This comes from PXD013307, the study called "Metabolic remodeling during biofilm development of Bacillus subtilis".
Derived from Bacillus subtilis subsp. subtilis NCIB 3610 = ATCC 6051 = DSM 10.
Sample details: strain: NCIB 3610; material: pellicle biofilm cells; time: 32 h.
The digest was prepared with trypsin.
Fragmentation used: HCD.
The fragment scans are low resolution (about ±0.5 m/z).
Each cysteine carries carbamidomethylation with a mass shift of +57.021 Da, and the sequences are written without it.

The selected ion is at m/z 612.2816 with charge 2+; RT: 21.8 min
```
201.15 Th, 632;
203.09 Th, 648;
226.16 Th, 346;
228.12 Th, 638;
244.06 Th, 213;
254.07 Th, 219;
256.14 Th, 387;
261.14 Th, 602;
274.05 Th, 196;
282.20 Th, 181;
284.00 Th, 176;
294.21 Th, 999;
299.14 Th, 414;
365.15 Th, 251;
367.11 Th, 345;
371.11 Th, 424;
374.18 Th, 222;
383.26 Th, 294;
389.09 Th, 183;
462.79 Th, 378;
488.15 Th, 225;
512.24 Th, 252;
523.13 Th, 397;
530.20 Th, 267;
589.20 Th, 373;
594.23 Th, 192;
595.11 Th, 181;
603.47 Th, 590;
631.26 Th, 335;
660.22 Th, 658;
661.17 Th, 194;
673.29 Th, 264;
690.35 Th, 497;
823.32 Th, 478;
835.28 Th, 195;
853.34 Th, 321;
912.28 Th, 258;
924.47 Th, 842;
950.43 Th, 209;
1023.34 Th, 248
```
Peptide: SDAD[-18.0106]YTTNLNK [80%]; alternatively other [20%]
Annotated peaks: y2 +NK 261.14; y3 +L 374.18; y4 +N 488.15; y5 +T 589.20; y6 +T 690.35; y7 +Y 853.34; y8 +D[-18.0106] 950.43; b2 +SD 203.09; b3 +A 274.05; b4 +D[-18.0106] 371.11; y2-17 244.06; y6-17 673.29; b3-18 256.14; p-18^2 603.47